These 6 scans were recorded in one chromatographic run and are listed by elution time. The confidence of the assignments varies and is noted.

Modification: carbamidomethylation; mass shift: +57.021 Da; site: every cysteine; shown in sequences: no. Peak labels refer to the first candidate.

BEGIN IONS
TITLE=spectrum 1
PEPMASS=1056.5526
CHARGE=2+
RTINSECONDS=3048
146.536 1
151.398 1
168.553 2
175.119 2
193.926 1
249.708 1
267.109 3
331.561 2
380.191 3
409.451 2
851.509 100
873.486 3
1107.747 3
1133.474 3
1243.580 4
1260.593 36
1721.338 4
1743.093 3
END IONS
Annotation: none made
Best match: none found

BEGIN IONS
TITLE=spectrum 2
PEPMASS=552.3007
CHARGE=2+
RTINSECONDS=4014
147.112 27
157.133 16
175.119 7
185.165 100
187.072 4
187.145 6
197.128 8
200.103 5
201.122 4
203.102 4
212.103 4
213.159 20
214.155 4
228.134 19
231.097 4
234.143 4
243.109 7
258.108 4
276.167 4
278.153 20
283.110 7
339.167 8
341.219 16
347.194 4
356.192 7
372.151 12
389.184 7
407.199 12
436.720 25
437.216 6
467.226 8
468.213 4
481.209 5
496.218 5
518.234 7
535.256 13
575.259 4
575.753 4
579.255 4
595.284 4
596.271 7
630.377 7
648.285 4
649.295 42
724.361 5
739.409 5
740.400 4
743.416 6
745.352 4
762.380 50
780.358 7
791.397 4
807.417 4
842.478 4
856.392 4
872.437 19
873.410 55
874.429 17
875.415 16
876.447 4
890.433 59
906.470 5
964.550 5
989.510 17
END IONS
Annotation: a2 185.17; y7 890.43; y7-17 873.41; y6 762.38; y5 649.30; y1 147.11; y7-18^2 436.72; y2 278.15; b2 213.16; internal VQ 228.13; y7-18 872.44; y8 989.51; b3 341.22; y4 535.26; internal NQE 372.15; y3 407.20; y3-18 389.18; internal NQ 243.11; y4-17 518.23; internal QLN 356.19; y7-17^2 437.22; internal QE 258.11; y6-17 745.35
Best match: LVQLNQEMK picked at isotope +1 (99%)
Modifications: none | Chemical formula: C47H83N13O15S | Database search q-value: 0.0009 | From protein: UvrABC system protein B (uvrB, Q6MKS1)

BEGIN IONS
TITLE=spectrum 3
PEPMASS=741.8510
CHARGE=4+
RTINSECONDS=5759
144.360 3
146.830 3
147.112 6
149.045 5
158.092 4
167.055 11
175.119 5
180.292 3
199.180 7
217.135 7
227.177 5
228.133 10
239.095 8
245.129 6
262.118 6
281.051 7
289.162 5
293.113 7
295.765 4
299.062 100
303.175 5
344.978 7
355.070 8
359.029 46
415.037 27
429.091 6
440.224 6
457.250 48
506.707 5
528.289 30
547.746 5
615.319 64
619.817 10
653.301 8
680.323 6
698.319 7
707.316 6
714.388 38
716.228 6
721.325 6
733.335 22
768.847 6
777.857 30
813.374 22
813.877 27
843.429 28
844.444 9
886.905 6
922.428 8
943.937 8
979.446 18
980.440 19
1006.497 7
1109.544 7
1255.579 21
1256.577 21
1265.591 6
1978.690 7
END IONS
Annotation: y6 615.32; y4 457.25; y7 714.39; y5 528.29; b14^2 777.86; y8 843.43; b15^2 13C 813.88; b15^2 813.37; b13-18^2 733.34; y24-17^2 1255.58; b18^2 979.45; b18^3 653.30; b17^2 943.94; y9 1006.50; internal YE 293.11; b16^2 886.91; y4-17 440.22; internal FN 262.12; b14-18^2 768.85; y1 175.12; b8^2 506.71; y2 289.16; y1-17 158.09
Best match: IYCEHHDGVLTSAAAFNAYEVSAPANR picked at isotope +1 (99%)
Modifications: only the fixed ones | Chemical formula: C129H191N37O42S | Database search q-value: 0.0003 | From protein: Histidinol-phosphate aminotransferase (hisC, P60998)

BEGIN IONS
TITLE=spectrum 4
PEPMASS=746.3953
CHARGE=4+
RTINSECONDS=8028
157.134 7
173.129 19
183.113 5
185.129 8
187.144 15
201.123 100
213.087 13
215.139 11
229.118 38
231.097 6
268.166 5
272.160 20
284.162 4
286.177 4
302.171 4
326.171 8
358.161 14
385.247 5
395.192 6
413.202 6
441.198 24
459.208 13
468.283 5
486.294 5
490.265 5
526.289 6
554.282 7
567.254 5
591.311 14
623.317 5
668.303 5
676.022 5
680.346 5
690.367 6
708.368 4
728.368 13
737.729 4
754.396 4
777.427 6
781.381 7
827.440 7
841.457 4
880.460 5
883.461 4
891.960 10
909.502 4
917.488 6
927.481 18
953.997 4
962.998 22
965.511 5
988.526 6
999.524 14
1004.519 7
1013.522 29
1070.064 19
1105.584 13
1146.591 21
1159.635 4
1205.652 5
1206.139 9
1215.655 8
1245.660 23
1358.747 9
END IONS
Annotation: a2 201.12; b2 229.12; y20^2 1013.52; b4-18 441.20; y12 1245.66; y19^2 963.00; y11 1146.59; y3-17 272.16; y21^2 1070.06; y18^2 927.48; internal TI-28 187.14; b3 358.16; y10 999.52; y6 591.31; y7 728.37; y22^2 1105.58; internal ET-18 213.09; b4 459.21; internal TI 215.14; y17^2 891.96; y13 1358.75; internal LA 185.13; y16^2 827.44; b5-18 554.28; y20-18^2 1004.52; internal LA-28 157.13; internal ET 231.10; y24^2 1205.65; internal ALT-18 268.17; y20^3 676.02; internal ISLA 385.25; y5 490.27; y8 841.46; internal TIS-18 284.16; y19-18^2 954.00; b7-18 754.40; internal TIS 302.17; internal ALT 286.18
Best match: DLETISLALTAAETGHIVFGTLHTNSAAK picked at isotope +1 (99%)
Modifications: none | Chemical formula: C131H213N35O44 | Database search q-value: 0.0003

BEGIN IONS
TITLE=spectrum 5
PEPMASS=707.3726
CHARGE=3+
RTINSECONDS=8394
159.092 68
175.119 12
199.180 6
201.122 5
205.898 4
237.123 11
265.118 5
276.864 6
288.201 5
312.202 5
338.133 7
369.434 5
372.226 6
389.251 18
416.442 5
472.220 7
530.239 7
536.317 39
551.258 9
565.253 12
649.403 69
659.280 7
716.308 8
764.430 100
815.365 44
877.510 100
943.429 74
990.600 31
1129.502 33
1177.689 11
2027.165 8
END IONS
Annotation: y6 764.43; y7 877.51; b8 943.43; y5 649.40; imm. W 159.09; b7 815.37; y4 536.32; b9 1129.50; y8 990.60; y3 389.25; b9^2 565.25; y1 175.12; a2 237.12; b6 716.31; b5 659.28; b4 530.24; b8^2 472.22; y3-17 372.23; b2 265.12; y2 288.20
Best match: TYQHEGVQWLLDLFTLR picked at isotope +1 (99%)
Modifications: none | Chemical formula: C99H147N25O27 | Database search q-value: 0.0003 | From protein: Uncharacterized protein (B9G79_10575, A0A1Z3N978)

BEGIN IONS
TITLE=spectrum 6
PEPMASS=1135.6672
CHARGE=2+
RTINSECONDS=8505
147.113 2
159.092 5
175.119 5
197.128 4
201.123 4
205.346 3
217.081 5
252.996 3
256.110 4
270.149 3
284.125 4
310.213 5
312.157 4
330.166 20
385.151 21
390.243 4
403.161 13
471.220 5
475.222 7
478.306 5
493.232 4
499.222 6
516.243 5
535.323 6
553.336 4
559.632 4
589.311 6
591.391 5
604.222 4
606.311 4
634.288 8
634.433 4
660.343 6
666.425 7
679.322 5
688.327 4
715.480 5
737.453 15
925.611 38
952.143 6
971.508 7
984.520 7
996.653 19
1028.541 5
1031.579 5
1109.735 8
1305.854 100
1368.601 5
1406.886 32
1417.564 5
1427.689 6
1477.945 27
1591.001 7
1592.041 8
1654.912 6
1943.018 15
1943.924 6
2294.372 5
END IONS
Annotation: y13 1305.85; y9 925.61; y14 1406.89; y15 1477.95; b3-18 385.15; internal SEL 330.17; y10 996.65; b3 403.16; y11 1109.74; y16 1591.00; internal PVI 310.21; b4 516.24; internal PVIAPI 591.39; y7 715.48; imm. W 159.09; internal SE 217.08; internal PVIAP 478.31; internal SEL-18 312.16; internal PIAGTL 553.34; b2-18 256.11; internal PV 197.13; internal SELY 493.23; y1 147.11
Best match: WSELYLATPVIAPIAGTLILK picked at isotope +1 (99%)
Modifications: none | Chemical formula: C110H177N23O28 | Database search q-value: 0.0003 | From protein: Macrolide transporter (B9G79_14910, A0A1Z3NBG2)

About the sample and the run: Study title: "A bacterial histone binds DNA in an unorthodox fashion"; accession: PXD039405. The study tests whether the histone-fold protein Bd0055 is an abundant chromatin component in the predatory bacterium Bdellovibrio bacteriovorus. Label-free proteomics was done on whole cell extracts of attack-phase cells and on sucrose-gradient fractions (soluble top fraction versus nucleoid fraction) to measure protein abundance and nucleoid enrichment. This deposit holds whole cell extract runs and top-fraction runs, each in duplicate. Conditions of this sample: organism: Bdellovibrio bacteriovorus; material: cells; extract: whole cell extract; method: Q Exactive, HCD, 120 min gradient. Digest: trypsin. Spectra were acquired by HCD fragmentation.